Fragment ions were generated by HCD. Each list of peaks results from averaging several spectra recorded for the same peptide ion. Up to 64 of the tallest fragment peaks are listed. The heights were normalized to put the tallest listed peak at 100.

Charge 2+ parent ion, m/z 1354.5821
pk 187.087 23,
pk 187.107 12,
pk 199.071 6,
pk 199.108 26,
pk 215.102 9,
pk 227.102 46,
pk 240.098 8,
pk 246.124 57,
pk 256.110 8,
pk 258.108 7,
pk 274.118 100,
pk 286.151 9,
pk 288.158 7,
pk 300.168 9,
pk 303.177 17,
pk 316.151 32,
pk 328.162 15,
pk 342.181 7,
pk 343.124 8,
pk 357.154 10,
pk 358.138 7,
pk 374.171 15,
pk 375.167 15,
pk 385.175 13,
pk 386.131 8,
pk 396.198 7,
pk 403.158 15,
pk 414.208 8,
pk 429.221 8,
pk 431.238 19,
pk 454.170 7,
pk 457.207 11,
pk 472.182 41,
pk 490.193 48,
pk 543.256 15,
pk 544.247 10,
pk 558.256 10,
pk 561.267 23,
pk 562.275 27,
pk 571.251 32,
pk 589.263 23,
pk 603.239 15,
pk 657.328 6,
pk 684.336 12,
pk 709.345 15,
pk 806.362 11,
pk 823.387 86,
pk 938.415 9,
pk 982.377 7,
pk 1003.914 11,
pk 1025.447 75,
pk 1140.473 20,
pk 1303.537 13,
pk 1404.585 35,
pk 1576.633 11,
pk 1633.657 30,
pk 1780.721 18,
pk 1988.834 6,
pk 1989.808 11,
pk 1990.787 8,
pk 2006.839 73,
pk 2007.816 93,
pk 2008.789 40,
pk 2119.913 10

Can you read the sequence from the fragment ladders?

Precursor m/z 1354.5821 at 2+ works out to 2707.150 Da neutral mass.

Take water plus a proton (19.018) as the start and read the y series from the C-terminus:
y2 303.177: +284.159 = tentatively Q + R, order unknown
y3 431.238: +128.061 = Q
y4 562.275: +131.037 = M
y5 709.345: +147.070 = F
y6 823.387: +114.042 = N
y7 938.415: +115.028 = D
y8 1025.447: +87.032 = S
y9 1140.473: +115.026 = D
y10 1303.537: +163.064 = Y
y11 1404.585: +101.048 = T
y13 1576.633: +172.048 = tentatively D + G, order unknown
y14 1633.657: +57.024 = G
y15 1780.721: +147.064 = F
y ion 2119.913: +339.192 = a stretch of undetermined residues
Interval from the last y ion to the full peptide (MH+): 588.24 = a stretch of undetermined residues

b series, read from the N-terminus, beginning at a proton (1.007):
b2 274.118: +273.111 = tentatively S + W, order unknown
b3 375.167: +101.049 = T
b4 490.193: +115.026 = D
b5 589.263: +99.070 = V

These singly charged ions give only part of the sequence: [273.111 Da]TDV[339.192 Da]FG[172.048 Da]TYDSDNFMQ[284.159 Da].

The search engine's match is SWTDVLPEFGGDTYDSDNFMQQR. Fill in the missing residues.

273.111 Da is SW, whose residues add up to 273.111.
339.192 Da is LPE, whose residues add up to 339.179.
172.048 Da is GD, whose residues add up to 172.048.
284.159 Da is QR, whose residues add up to 284.160.
Its calculated mass is 2707.150 Da, and the precursor gives 2707.150.

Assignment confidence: 0.99
Fragment annotation: int DV-CO 187.107; int PE-CO 199.108; int DV 215.102; int PE 227.102; a2 246.124; b2-H2O 256.110; b2 274.118; y2-NH3 286.151; y2 303.177; int TDV 316.151; b3-H2O 357.154; int PEF 374.171; b3 375.167; int WTD 403.158; y3-NH3 414.208; y3 431.238; b4-H2O 472.182; b4 490.193; a5 561.267; y4 562.275; b5-H2O 571.251; b5 589.263; int PEFGGD 603.239; b6-H2O 684.336; y5 709.345; y6-NH3 806.362; y6 823.387; y7 938.415; y17++ 1003.914; y8 1025.447; y9 1140.473; y10 1303.537; y11 1404.585; y13 1576.633; y14 1633.657; y15 1780.721; y17-NH3 1989.808; y17-NH3 M+1 1990.787; y18 2119.913